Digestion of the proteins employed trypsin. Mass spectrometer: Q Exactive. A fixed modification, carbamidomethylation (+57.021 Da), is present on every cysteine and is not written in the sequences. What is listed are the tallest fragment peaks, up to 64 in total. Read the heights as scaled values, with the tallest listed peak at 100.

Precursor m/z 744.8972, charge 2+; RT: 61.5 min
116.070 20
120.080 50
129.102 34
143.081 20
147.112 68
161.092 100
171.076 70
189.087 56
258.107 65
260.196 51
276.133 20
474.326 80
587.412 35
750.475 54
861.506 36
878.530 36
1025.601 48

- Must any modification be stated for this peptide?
  Negative.

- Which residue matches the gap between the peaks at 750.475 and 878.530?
  They sit 128.055 apart, and that matches glutamine (Q) (residue mass 128.059).

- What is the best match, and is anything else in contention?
  TSSSTFQYITLLK, very high, 99%

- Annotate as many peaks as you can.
  - 147.11: y1+
- 260.20: y2+
- 474.33: y4+
- 587.41: y5+
- 750.48: y6+
- 878.53: y7+
- 1025.60: y8+
- 189.09: b2+
- 129.10: y1-H2O+
- 861.51: y7-NH3+
- 171.08: b2-H2O+
- 258.11: b3-H2O+
- 161.09: a2+
- 276.13: internal FQ
- 120.08: Imm-F

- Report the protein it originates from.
  Fibrinogen beta chain (FGB, P02676), residues 117 to 129.